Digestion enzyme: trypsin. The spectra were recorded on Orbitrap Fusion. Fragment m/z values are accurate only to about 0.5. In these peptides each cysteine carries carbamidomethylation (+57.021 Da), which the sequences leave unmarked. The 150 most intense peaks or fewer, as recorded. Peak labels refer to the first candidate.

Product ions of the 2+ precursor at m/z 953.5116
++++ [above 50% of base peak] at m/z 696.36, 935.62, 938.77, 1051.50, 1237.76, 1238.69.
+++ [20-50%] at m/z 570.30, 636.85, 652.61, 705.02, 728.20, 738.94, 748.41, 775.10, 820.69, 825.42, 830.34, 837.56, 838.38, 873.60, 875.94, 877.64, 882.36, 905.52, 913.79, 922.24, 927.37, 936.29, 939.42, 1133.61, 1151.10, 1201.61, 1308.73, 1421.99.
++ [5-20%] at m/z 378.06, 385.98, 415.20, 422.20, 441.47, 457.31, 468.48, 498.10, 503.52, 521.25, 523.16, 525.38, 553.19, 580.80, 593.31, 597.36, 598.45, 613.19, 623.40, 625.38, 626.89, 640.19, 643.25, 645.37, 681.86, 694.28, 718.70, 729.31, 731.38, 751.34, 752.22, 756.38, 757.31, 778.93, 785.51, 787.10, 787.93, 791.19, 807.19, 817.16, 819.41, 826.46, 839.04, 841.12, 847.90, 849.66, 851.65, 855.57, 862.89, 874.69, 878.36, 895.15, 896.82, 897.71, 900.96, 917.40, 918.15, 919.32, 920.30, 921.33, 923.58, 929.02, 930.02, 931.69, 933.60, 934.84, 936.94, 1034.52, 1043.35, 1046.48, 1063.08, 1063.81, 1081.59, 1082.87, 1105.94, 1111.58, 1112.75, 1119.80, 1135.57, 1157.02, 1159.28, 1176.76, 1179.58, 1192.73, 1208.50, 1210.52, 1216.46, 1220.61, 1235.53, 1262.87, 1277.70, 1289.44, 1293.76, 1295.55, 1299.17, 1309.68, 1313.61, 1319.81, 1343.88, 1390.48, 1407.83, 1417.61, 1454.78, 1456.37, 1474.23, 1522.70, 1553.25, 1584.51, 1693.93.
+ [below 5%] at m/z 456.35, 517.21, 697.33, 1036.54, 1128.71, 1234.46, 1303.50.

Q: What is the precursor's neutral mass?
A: Mass (neutral) 1905.009 Da, computed as (m/z − 1.00728) × 2.

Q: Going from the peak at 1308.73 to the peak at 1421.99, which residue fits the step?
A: Subtraction gives 113.26, which matches the residue mass of leucine or isoleucine (L/I) (113.08).

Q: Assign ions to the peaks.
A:
a5: 457.31
b5-NH3: 468.48
y6: 696.36
y6 isotope: 697.33
b8: 756.38
y7: 825.42
y7 isotope: 826.46
b9-H2O: 837.56
b9: 855.57
y8: 938.77
y9: 1051.50
b11-H2O: 1063.81
b11: 1081.59
y10-NH3: 1133.61
b12-H2O: 1192.73
y11: 1237.76
y11 isotope: 1238.69
y12: 1308.73
y12 isotope: 1309.68
y13: 1421.99
b14: 1454.78
y14: 1522.70
y16: 1693.93

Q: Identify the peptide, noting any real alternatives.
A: IVNGTLASVILEEDFTGK [99%]